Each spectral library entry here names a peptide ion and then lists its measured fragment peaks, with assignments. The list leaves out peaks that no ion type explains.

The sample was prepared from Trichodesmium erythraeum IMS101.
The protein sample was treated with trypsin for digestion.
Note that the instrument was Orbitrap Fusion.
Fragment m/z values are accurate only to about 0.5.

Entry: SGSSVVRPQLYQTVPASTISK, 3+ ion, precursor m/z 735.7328
[136.1, 379] [Y immonium] [234.1, 160] [y2] [347.2, 127] [y3] [400.1, 141] [b5-H2O] [418.0, 176] [b5]
[535.2, 219] [y5] [673.2, 198] [b7] [703.3, 999] [y7] [704.3, 521] [y7 iso1] [895.0, 154] [y16++]
[898.2, 117] [b9] [903.3, 164] [y9] [1011.4, 227] [b10] [1174.5, 159] [b11]
How sure: very high, 99%

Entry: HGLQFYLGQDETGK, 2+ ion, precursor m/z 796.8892
[147.0, 261] [y1] [186.1, 284] [y2-H2O] [195.0, 999] [b2] [204.0, 444] [y2] [290.1, 745] [b3-H2O]
[305.2, 494] [y3] [308.1, 393] [b3] [434.1, 329] [y4] [436.1, 955] [b4] [549.2, 470] [y5]
[555.3, 364] [a5] [565.2, 257] [b5-H2O] [583.2, 442] [b5] [734.2, 655] [y7] [735.2, 400] [y7 iso1]
[746.2, 716] [b6] [747.3, 289] [b6 iso1] [847.3, 536] [y8] [859.4, 371] [b7] [1010.4, 388] [y9]
[1011.3, 269] [y9 iso1] [1157.5, 303] [y10] [1158.3, 279] [y10 iso1]
How sure: very high, 99%